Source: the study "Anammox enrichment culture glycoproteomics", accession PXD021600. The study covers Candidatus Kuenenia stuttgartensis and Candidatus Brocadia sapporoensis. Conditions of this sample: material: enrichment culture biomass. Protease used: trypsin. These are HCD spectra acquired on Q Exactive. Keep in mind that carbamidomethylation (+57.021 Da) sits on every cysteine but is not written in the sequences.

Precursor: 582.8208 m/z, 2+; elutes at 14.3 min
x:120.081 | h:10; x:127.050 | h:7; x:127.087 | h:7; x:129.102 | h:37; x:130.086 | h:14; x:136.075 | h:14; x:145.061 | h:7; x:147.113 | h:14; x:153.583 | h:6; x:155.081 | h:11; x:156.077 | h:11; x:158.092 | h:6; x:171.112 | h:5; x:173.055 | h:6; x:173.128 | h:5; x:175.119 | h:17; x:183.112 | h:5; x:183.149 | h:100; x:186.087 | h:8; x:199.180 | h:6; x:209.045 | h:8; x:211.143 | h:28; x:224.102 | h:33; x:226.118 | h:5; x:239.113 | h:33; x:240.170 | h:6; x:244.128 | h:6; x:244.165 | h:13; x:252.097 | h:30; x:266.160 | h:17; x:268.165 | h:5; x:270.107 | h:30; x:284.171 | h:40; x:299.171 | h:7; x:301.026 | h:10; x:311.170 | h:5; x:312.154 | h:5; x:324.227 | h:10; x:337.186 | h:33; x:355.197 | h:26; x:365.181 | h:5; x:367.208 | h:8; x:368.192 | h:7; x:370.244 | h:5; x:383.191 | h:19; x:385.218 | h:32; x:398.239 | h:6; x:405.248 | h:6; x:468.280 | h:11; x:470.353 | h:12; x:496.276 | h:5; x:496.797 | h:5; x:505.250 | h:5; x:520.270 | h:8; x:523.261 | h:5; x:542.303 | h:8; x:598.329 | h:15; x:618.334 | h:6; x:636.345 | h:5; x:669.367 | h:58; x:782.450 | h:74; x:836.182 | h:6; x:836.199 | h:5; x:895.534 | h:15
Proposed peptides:
1. N[+0.9840]GPILANVTHK 0.98
Modifications: deamidation on N1; Formula: C51H85N15O16; Precursor error: -2.4 ppm; Share of listed intensity explained: 52%; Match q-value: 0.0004; Order not fixed by the main ion series: N1-G2, N7-V8
Labelled peaks:
x:120.081 | h:10 | label:n/a; x:127.050 | h:7 | label:n/a; x:127.087 | h:7 | label:n/a; x:129.102 | h:37 | label:y1-H2O; x:130.086 | h:14 | label:y1-NH3; x:136.075 | h:14 | label:n/a; x:145.061 | h:7 | label:a2; x:147.113 | h:14 | label:y1; x:153.583 | h:6 | label:n/a; x:155.081 | h:11 | label:n/a; x:156.077 | h:11 | label:n/a; x:158.092 | h:6 | label:n/a; x:171.112 | h:5 | label:n/a; x:173.055 | h:6 | label:b2; x:173.128 | h:5 | label:n/a; x:175.119 | h:17 | label:n/a; x:183.112 | h:5 | label:n/a; x:183.149 | h:100 | label:n/a; x:186.087 | h:8 | label:n/a; x:199.180 | h:6 | label:n/a; x:209.045 | h:8 | label:n/a; x:211.143 | h:28 | label:n/a; x:224.102 | h:33 | label:n/a; x:226.118 | h:5 | label:n/a; x:239.113 | h:33 | label:n/a; x:240.170 | h:6 | label:n/a; x:244.128 | h:6 | label:n/a; x:244.165 | h:13 | label:n/a; x:252.097 | h:30 | label:b3-H2O; x:266.160 | h:17 | label:y2-H2O; x:268.165 | h:5 | label:GPI internal; x:270.107 | h:30 | label:b3; x:284.171 | h:40 | label:y2; x:299.171 | h:7 | label:LAN internal; x:301.026 | h:10 | label:n/a; x:311.170 | h:5 | label:n/a; x:312.154 | h:5 | label:n/a; x:324.227 | h:10 | label:PIL internal; x:337.186 | h:33 | label:n/a; x:355.197 | h:26 | label:a4; x:365.181 | h:5 | label:b4-H2O; x:367.208 | h:8 | label:y3-H2O; x:368.192 | h:7 | label:y3-NH3; x:370.244 | h:5 | label:n/a; x:383.191 | h:19 | label:b4; x:385.218 | h:32 | label:y3; x:398.239 | h:6 | label:LANV internal; x:405.248 | h:6 | label:n/a; x:468.280 | h:11 | label:a5; x:470.353 | h:12 | label:n/a; x:496.276 | h:5 | label:b5; x:496.797 | h:5 | label:y9(2+); x:505.250 | h:5 | label:n/a; x:520.270 | h:8 | label:n/a; x:523.261 | h:5 | label:n/a; x:542.303 | h:8 | label:n/a; x:598.329 | h:15 | label:y5; x:618.334 | h:6 | label:n/a; x:636.345 | h:5 | label:n/a; x:669.367 | h:58 | label:y6; x:782.450 | h:74 | label:y7; x:836.182 | h:6 | label:n/a; x:836.199 | h:5 | label:n/a; x:895.534 | h:15 | label:y8